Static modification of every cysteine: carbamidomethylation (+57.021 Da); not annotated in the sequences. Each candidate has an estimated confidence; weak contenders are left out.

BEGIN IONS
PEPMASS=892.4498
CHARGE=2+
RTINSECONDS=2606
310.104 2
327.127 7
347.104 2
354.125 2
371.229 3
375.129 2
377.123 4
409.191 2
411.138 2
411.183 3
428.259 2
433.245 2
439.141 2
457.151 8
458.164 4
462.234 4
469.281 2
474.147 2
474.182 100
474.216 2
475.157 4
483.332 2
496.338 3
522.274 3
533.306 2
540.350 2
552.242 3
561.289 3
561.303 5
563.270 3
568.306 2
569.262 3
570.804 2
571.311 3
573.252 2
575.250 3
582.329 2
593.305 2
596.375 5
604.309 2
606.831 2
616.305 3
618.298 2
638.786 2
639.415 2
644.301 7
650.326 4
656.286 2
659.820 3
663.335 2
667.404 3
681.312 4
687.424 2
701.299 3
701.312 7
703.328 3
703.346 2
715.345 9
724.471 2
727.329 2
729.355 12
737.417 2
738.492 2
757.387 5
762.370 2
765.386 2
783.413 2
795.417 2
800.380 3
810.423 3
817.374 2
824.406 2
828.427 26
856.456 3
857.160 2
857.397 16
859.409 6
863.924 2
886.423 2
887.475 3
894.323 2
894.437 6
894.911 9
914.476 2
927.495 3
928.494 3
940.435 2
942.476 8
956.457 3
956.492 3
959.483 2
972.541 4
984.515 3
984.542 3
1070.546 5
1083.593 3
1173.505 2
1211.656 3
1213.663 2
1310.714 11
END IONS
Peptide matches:
1. VVACDVALVGVGAVPNDE (near certain)
Precursor mass error: +1.6 ppm | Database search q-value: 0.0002 | Source protein: Phenylpropionate dioxygenase ferredoxin reductase subunit (CCNA_03640, A0A0H3CFH7) | Protein positions: 235-252 | Protein's organism: Caulobacter vibrioides
Interpreted peaks: 474.182 is y4, 828.427 is b8, 857.397 is y9, 1310.714 is b14, 715.345 is b7, 457.151 is y4-17, 644.301 is b6, 327.127 is int. PND, 701.312 is y7, 377.123 is y3, 800.380 is y8, 1211.656 is b13, 1083.593 is b11, 928.494 is b9 13C, 810.423 is b8-18, 956.457 is y10, 927.495 is b9, 984.515 is b10, 573.252 is y5, 347.104 is int. ACD

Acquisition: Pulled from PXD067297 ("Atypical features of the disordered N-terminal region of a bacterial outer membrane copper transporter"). The material is from Caulobacter vibrioides NA1000. The sample: strain: NA1000; medium: PYE. The digest was prepared with trypsin. Mass spectrometer used: timsTOF Pro.